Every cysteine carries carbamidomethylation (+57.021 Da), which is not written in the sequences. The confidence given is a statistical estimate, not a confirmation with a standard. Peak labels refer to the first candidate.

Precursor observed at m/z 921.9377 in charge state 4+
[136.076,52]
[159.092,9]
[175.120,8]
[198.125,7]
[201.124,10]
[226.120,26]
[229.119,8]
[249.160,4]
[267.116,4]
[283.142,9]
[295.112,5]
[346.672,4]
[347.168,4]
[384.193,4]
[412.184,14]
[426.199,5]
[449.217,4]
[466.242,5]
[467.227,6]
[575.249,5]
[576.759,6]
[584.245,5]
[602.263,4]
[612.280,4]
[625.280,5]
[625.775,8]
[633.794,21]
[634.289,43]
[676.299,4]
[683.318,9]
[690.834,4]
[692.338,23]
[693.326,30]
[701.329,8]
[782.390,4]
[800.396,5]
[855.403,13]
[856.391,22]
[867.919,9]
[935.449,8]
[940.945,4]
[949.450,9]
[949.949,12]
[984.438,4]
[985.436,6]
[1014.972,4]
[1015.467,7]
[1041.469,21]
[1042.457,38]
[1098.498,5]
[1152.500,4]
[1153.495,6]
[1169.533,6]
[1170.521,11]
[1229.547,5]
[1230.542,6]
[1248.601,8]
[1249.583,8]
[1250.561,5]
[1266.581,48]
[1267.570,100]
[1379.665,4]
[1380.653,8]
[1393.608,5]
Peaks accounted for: 175.12 is y1; 467.23 is y3; 693.33 is y5; 347.17 is y5++; 856.39 is y6; 985.44 is y7; 1042.46 is y8; 1170.52 is y9; 1267.57 is y10; 634.29 is y10++; 1380.65 is y11; 690.83 is y11++; 229.12 is b2; 701.33 is b7; 800.40 is b8; 1248.60 is b11; 867.92 is b16++; 949.45 is b17++; 1014.97 is b18++; 449.22 is y3-H2O; 676.30 is y5-NH3; 1152.50 is y9-H2O; 1153.50 is y9-NH3; 576.76 is y9-H2O++; 1250.56 is y10-NH3; 625.28 is y10-H2O++; 625.78 is y10-NH3++; 426.20 is b5-H2O; 612.28 is b6-H2O; 683.32 is b7-H2O; 782.39 is b8-H2O; 940.95 is b17-NH3++; 1249.58 is b22-NH3++; 201.12 is a2; 198.13 is int. PQ-CO; 226.12 is int. PQ; 267.12 is int. YM-CO; 283.14 is int. PQG; 295.11 is int. YM; 412.18 is int. PQGE; 575.25 is int. PQGEY; 136.08 is immonium Y; 159.09 is immonium W; 949.95 is b17++ isotope; 1015.47 is b18++ isotope
Match: VEGGTWAVYERPNFAGYMYILPQGEYPEYQ[Deamidated]R
Confidence in the match: 0.85
Mods: deamidation on Q30
Formula: C171H238N40O50S
Theoretical neutral mass: 3683.7031 Da
Error: +5.0 ppm
Source protein: Gamma-crystallin S (CRYGS, P22914)
Protein positions: 42-72
Order taken from the database: V1-E2, G3-A7, Y9-R11, P12-G16, Y19-I20, P27-E28, Y29-Q30

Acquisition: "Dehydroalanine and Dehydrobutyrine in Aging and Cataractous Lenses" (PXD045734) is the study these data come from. The biological source of the sample is Homo sapiens. Recorded for this sample: material: lens fiber cells; extract: urea-insoluble fraction. The proteins were cleaved with trypsin. The instrument in this experiment was Q Exactive; ions were fragmented by HCD.